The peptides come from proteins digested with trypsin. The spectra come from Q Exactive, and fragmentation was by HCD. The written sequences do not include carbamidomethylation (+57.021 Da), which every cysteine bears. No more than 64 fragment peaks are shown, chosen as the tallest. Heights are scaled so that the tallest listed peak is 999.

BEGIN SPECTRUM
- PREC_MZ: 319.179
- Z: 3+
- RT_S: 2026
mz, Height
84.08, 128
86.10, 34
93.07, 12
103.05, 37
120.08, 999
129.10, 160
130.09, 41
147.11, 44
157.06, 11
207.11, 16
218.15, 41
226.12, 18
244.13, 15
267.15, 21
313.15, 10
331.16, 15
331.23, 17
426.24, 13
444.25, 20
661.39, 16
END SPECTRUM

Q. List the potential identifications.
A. FFSDKIAK - secure

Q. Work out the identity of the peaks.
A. 84.08 -> immonium K-NH3, 86.10 -> immonium L/I, 120.08 -> immonium F, 129.10 -> y1-H2O, 130.09 -> y1-NH3, 147.11 -> y1, 218.15 -> y2, 244.13 -> int(DK), 267.15 -> a2, 313.15 -> b5^2+, 331.16 -> int(SDK), 331.23 -> y3, 444.25 -> int(SDKI), 661.39 -> y6

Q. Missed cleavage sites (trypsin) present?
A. Missed sites: 1, after K5.

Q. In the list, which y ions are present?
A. y1, y2, y3 and y6.

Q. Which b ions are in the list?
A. b5.

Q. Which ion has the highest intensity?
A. m/z 120.08 is identified as immonium F, representing the immonium ion of phenylalanine.